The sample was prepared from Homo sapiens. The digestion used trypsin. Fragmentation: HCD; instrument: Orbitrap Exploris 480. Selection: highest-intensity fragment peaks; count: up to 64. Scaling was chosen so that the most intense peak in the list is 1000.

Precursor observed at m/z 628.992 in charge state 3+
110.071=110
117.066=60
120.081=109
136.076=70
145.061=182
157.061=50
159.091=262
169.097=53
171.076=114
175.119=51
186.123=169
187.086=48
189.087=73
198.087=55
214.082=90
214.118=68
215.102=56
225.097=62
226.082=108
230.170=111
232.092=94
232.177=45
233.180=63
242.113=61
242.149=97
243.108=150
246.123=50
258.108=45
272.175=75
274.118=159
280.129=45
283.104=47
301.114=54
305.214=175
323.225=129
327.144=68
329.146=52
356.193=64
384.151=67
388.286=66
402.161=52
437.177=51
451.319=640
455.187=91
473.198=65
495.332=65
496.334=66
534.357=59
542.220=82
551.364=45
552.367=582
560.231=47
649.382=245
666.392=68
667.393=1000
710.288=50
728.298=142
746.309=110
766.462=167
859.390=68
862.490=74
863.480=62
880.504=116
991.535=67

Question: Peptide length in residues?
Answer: The peptide is 15 residues long.

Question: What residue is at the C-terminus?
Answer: Lysine, written K.

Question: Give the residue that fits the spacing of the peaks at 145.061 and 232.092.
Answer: They sit 87.031 apart, and that matches serine (S) (residue mass 87.032).

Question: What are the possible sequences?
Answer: SGSSTASWIQNVDTK[+304.2071] [99%]

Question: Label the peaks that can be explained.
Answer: 117.066: a2+ | 145.061: b2+ | 159.091: imm(W) | 171.076: internal ST-H2O | 186.123: internal NV-CO | 189.087: internal ST | 214.082: b3-H2O+ | 214.118: internal NV | 215.102: internal VD | 232.092: b3+ | 242.149: internal IQ | 243.108: internal QN | 246.123: internal SW-CO | 274.118: internal SW | 301.114: b4-H2O+ | 305.214: cleaved tag | 329.146: internal NVD | 356.193: internal IQN | 402.161: b5-H2O+ | 451.319: y1+ | 473.198: b6-H2O+ | 534.357: y2-H2O+ | 552.367: y2+ | 560.231: b7-H2O+ | 649.382: y3-H2O+ | 667.393: y3+ | 746.309: b8-H2O+ | 766.462: y4+ | 859.390: b9-H2O+ | 862.490: y5-H2O+ | 863.480: y5-NH3+ | 880.504: y5+ | 991.535: y6-NH3+